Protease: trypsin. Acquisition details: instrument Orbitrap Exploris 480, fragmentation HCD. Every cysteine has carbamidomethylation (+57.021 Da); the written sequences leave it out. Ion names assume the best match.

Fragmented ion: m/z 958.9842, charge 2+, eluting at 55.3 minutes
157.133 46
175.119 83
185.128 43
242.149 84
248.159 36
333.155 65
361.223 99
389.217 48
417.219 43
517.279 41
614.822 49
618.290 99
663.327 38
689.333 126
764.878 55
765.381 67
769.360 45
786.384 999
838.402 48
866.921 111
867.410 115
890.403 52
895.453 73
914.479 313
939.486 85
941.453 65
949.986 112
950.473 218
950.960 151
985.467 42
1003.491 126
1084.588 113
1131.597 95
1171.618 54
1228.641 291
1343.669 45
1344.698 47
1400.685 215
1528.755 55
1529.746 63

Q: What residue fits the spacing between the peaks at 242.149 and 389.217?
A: Gap of 147.068 observed, consistent with residue mass 147.068 for phenylalanine (F).

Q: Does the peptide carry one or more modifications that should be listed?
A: Negative.

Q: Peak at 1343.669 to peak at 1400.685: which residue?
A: Gap: 57.016 | Match: glycine (G) | Residue mass: 57.021

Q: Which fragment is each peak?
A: 175.12 y1 | 417.22 y4 | 618.29 y6 | 786.38 y8 | 914.48 y9 | 1084.59 y11 | 1171.62 y12 | 1343.67 y14 | 1400.69 y15 | 1528.76 y16 | 764.88 y16^2 | 838.40 y17^2 | 866.92 y18^2 | 185.13 b2 | 242.15 b3 | 389.22 b4 | 517.28 b5 | 689.33 b7 | 890.40 b10 | 1003.49 b11 | 1131.60 b12 | 1228.64 b13 | 614.82 b13^2 | 769.36 y8-NH3 | 663.33 y14-H2O^2 | 985.47 b11-H2O | 157.13 a2 | 361.22 a4 | 949.99 parent-H2O^2 | 950.47 parent-NH3^2 | 333.16 internal GFQ | 765.38 y16^2 13C | 1529.75 y16 13C

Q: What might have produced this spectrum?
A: {"ALGFQGDGSGIKPASNGNAR": "secure"}

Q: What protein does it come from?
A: Hypothetical exported protein (RL4095, Q1MBU9, Rhizobium johnstonii), residues 86 to 105; number of other genes with the same peptide: 11.

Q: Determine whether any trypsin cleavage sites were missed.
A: None present.